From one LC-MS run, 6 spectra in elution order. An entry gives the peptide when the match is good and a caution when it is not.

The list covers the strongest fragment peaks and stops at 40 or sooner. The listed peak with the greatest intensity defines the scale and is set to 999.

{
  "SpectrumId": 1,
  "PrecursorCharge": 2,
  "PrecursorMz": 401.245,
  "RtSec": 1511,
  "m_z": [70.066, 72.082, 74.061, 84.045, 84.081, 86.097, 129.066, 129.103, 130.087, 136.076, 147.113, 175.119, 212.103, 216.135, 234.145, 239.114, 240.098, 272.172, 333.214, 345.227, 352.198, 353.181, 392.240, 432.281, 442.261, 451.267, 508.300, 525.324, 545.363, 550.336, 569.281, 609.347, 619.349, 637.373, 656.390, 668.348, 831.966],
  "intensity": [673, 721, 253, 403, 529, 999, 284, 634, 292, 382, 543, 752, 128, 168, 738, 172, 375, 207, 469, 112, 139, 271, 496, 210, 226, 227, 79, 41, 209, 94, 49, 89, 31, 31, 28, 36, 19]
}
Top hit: QQLVVSK
Chance of being right: 99%
Modifications: none
Calculated mass: 800.4756 Da
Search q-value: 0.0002
Fragment assignments: 147.113 = y1, 234.145 = y2, 333.214 = y3, 432.281 = y4, 545.363 = y5, 129.103 = y1-18, 130.087 = y1-17, 216.135 = y2-18, 656.390 = y6-17, 239.114 = b2-18, 240.098 = b2-17, 352.198 = b3-18, 353.181 = b3-17, 451.267 = b4-18, 550.336 = b5-18, 637.373 = b6-18, 392.240 = p-18^2+, 72.082 = immonium V, 84.045 = immonium Q-17, 84.081 = immonium K-17, 86.097 = immonium L/I

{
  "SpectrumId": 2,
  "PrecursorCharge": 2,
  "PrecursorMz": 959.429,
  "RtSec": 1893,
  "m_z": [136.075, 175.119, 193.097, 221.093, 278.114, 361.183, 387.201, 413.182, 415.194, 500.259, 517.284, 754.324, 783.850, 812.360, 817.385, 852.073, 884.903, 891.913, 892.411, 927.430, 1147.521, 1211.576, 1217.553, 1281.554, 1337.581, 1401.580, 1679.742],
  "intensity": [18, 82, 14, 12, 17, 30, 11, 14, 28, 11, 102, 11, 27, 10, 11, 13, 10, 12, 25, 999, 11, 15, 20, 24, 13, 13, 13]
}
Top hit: GYGYGQGAGTLNM[Oxidation]DRGER
Chance of being right: 90%
Modifications: oxidation on M13
Calculated mass: 1916.8435 Da
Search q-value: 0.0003
Fragment assignments: 175.119 = y1, 361.183 = y3, 517.284 = y4, 221.093 = b2, 278.114 = b3, 754.324 = b8, 1401.580 = b14, 500.259 = y4-17, 1147.521 = y10-17, 812.360 = y15-17^2+, 1679.742 = y16-18, 1337.581 = b14-64, 193.097 = a2, 927.430 = p-64^2+, 136.075 = immonium Y

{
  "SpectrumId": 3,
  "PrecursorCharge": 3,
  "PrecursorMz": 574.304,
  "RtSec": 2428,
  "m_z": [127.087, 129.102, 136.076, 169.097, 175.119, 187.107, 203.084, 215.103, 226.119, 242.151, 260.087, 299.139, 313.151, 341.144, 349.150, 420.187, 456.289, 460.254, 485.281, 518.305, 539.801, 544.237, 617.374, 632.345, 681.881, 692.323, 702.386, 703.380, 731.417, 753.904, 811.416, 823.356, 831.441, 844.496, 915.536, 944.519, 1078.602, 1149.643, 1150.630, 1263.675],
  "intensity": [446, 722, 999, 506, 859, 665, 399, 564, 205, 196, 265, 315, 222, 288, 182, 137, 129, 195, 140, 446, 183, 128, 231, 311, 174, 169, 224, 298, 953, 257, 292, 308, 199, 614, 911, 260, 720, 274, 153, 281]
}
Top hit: VDGSVNAYAINVSQKR
Chance of being right: 99%
Modifications: none
Calculated mass: 1719.8904 Da
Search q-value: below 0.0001
Fragment assignments: 175.119 = y1, 518.305 = y4, 617.374 = y5, 731.417 = y6, 844.496 = y7, 915.536 = y8, 1078.602 = y9, 539.801 = y9^2+, 1149.643 = y10, 1263.675 = y11, 632.345 = y11^2+, 681.881 = y12^2+, 753.904 = y14^2+, 811.416 = y15^2+, 215.103 = b2, 341.144 = b4-18, 187.107 = a2, 260.087 = internal DGS, 349.150 = internal NAY, 420.187 = internal NAYA, 136.076 = immonium Y

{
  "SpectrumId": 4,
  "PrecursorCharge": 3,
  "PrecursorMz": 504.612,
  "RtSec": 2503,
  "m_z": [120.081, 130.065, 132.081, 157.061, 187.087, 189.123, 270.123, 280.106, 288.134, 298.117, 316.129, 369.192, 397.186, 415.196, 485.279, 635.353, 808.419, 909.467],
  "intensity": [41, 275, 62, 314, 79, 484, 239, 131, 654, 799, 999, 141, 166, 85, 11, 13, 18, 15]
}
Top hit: EIPASPTRFPTPAK
Chance of being right: 60%
Fragment assignments: 635.353 = y12^2+, 120.081 = immonium F

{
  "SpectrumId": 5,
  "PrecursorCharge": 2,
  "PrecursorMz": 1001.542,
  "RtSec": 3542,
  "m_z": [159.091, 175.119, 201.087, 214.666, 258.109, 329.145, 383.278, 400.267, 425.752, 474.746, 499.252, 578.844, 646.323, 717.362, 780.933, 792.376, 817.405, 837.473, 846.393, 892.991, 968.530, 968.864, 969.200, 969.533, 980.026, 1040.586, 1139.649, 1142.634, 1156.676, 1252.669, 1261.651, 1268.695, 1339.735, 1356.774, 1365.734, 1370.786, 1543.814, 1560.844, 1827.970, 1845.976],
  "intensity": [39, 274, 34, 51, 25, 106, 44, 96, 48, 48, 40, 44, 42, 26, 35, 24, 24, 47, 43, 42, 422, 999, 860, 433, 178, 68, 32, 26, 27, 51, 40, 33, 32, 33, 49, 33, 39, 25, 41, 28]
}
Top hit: AEQLGFAEVTPVTGASLRR
Chance of being right: 90%
Modifications: none
Calculated mass: 2001.0643 Da
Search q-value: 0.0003
Fragment assignments: 175.119 = y1, 1156.676 = y11, 578.844 = y11^2+, 1356.774 = y13, 1560.844 = y15, 780.933 = y15^2+, 837.473 = y16^2+, 201.087 = b2, 329.145 = b3, 499.252 = b5, 646.323 = b6, 717.362 = b7, 846.393 = b8, 1827.970 = b18, 1040.586 = y10-17, 1139.649 = y11-17, 1268.695 = y12-17, 1339.735 = y13-17, 1543.814 = y15-17, 892.991 = y17-17^2+

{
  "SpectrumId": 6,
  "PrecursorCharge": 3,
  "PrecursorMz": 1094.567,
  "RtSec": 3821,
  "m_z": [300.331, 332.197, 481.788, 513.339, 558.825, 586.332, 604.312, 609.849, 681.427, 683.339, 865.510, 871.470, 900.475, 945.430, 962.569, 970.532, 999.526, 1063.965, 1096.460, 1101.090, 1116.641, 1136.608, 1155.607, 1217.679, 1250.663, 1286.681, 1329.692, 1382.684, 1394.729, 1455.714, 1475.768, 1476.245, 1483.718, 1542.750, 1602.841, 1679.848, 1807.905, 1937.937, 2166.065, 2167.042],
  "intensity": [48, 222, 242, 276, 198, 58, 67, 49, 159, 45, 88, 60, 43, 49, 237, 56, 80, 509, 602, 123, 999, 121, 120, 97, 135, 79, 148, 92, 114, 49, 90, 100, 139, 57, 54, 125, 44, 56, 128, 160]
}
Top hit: AFLYESATQASGRTPVGAEQTPGPPSPAPGLVK
Chance of being right: 90%
Modifications: none
Calculated mass: 3280.6728 Da
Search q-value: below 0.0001
Fragment assignments: 513.339 = y5, 681.427 = y7, 865.510 = y9, 962.569 = y10, 481.788 = y10^2+, 1116.641 = y12, 558.825 = y12^2+, 1217.679 = y13, 1602.841 = y17, 1250.663 = y26^2+, 1329.692 = y28^2+, 1475.768 = y30^2+, 332.197 = b3, 1382.684 = b13, 1483.718 = b14, 1679.848 = b16, 1807.905 = b18, 2166.065 = b21

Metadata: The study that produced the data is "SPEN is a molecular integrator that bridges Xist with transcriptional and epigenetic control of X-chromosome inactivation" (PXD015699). The sample was taken from Mus musculus. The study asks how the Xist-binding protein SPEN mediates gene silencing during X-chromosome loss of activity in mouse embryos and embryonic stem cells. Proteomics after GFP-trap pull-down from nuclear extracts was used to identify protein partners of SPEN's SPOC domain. Sample details: material: nuclear extract; extract: GFP-trap immunoprecipitate. The digest was prepared with trypsin. Measured on Q Exactive HF-X (HCD).